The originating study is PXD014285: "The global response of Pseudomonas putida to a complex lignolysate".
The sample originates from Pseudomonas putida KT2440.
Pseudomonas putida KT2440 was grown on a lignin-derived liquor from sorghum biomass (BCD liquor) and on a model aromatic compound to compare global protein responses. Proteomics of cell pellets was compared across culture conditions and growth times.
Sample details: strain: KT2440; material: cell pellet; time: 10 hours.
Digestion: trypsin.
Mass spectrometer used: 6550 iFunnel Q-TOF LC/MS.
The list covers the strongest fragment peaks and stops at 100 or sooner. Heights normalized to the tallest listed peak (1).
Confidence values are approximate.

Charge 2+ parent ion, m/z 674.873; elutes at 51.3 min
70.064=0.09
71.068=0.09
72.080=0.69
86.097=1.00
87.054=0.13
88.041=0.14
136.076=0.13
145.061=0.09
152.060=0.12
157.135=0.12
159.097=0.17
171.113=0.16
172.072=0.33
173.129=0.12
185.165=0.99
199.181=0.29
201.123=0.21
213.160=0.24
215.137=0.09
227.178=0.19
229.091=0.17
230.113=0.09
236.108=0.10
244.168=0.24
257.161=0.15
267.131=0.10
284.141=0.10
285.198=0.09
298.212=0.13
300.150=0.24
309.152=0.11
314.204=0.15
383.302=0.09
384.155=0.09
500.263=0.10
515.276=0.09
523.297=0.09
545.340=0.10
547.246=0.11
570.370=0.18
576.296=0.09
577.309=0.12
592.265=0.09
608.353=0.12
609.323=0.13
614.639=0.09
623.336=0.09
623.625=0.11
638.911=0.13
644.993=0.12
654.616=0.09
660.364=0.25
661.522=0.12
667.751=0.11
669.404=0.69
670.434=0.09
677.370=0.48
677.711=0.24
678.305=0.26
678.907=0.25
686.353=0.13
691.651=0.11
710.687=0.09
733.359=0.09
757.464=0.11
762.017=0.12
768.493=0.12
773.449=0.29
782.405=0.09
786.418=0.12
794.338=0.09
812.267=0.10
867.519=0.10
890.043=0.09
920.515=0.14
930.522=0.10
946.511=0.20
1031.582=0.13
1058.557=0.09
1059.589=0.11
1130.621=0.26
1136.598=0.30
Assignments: 545.340 y5, 660.364 y6 +D, 773.449 y7 +I, 920.515 y8 +F, 1136.598 y10 +TD, 213.160 b2 +LV, 314.204 b3 +T, 576.296 b5 +DF, 609.323 y11-H2O++, 786.418 b7-H2O, 185.165 a2, 72.080 Imm-V, 86.097 Imm-L/I
Top candidate: LVTDFIDLLGSR
Chance of being right: 0.99
Competing matches: -
Calculated monoisotopic mass: 1347.7398 Da; Protein's organism: Pseudomonas putida